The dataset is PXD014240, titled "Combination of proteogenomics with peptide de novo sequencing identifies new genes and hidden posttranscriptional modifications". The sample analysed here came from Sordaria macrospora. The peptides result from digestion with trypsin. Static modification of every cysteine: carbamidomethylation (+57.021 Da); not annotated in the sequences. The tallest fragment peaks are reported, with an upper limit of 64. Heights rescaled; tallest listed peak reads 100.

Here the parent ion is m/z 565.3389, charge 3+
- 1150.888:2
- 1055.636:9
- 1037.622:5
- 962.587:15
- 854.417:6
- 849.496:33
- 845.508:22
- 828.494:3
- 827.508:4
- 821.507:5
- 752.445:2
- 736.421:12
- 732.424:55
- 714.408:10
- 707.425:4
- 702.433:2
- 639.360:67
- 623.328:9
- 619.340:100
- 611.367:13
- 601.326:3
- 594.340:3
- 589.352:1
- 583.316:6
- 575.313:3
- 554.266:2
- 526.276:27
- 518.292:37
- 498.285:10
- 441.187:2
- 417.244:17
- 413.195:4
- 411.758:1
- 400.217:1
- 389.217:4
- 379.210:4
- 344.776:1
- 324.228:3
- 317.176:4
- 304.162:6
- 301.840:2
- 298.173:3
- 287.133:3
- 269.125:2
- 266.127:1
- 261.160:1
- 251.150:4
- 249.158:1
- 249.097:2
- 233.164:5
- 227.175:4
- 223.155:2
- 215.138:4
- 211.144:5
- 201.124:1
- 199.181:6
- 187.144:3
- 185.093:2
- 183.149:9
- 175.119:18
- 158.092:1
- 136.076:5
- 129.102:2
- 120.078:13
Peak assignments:
ion	m/z
Imm-F	120.078
y1-NH3+	158.092
y1+	175.119
internal IP-CO	183.149
internal LT-CO	187.144
internal IL-CO	199.181
internal IP	211.144
internal LT	215.138
internal HI-CO	223.155
internal IL	227.175
a2+	233.164
internal HI	251.150
b2+	261.160
internal QH	266.127
y2-NH3+	287.133
y2+	304.162
internal IPI	324.228
internal QHI	379.210
b3+	389.217
y3-NH3+	400.217
internal FQH	413.195
y3+	417.244
a4+	498.285
y4+	518.292
b4+	526.276
y5-H2O+	601.326
a5+	611.367
y5+	619.340
b5+	639.360
y6-H2O+	714.408
y6+	732.424
b6+	736.421
a7+	821.507
y7+	845.508
b7+	849.496
b8+	962.587
y9-H2O+	1037.622
y9+	1055.636
Interpretation: LFQHIPILLTTLER
Confidence: secure
Molecular formula: C80H132N20O20
Calculated mass: 1692.9927 Da
Precursor error: +1.3 ppm
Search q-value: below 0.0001
From protein: Cytochrome P450 (SMACR_05258, A0A8S8ZUG8)
Residues: 233-246
Observed mass: 1692.995 Da
Stretches of unproven order: L1-F2